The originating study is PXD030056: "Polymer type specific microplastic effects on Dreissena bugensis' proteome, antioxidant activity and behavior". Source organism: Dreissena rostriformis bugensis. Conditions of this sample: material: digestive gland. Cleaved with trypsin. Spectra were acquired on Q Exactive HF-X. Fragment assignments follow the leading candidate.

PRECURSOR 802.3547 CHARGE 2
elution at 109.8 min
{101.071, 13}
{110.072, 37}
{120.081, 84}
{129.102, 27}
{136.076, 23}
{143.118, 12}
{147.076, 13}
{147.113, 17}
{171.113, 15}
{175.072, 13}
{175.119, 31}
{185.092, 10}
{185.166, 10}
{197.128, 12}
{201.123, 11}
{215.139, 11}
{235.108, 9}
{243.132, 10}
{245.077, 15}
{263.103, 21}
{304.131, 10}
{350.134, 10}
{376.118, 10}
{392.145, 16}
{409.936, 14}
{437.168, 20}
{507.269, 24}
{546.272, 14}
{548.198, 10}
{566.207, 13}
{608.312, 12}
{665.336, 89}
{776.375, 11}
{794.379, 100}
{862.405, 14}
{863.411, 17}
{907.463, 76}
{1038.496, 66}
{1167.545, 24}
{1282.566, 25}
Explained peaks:
y1: 175.119
y4: 507.269
y5: 608.312
y6: 665.336
y7: 794.379
y8: 907.463
y9: 1038.496
y11: 1282.566
b2: 175.072
b5: 566.207
y7-H2O: 776.375
b3-H2O: 304.131
b5-H2O: 548.198
a2: 147.076
int(IE-CO): 215.139
int(SF): 235.108
int(IE): 243.132
int(ED): 245.077
int(EDM): 376.118
int(FED): 392.145
imm. Q: 101.071
imm. F: 120.081
Potential peptides:
1. SSFEDMIEGTGFQR 0.50
2. SSFDEMIEGTGFQR 0.45
The peaks leave doubt about the order of one residue pair.
Precursor neutral mass: 1602.695 Da